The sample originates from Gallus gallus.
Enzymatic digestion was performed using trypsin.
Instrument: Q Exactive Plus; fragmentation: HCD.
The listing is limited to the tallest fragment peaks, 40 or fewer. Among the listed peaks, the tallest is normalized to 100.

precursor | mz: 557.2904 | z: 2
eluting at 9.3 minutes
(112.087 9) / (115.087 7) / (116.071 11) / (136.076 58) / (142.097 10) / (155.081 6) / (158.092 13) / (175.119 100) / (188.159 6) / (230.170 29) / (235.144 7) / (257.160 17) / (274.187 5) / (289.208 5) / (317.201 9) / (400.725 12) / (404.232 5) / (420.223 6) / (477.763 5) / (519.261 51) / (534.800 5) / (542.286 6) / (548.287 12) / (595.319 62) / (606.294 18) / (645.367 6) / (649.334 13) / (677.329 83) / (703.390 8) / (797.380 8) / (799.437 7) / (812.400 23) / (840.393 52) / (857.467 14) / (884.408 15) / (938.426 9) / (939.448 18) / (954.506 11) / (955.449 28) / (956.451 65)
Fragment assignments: 112.09 imm(R-NH3), 136.08 imm(Y), 158.09 y1-NH3, 175.12 y1, 230.17 cleaved tag, 257.16 y2-NH3, 274.19 y2, 289.21 a1, 317.20 b1, 404.23 b2, 420.22 y3-NH3, 519.26 b3, 548.29 p-H2O 2+, 595.32 y5, 606.29 b4, 649.33 a5, 677.33 b5, 797.38 y7, 812.40 a6, 840.39 b6
Sequence: (+229.16)-SSDSAYVR (99%)
Molecular formula: C44[13C]4H77N12[15N]O17
Intensity explained: 69%
Species: Gallus gallus
Measured neutral mass: 1112.566 Da
Residues whose order the peaks leave open: none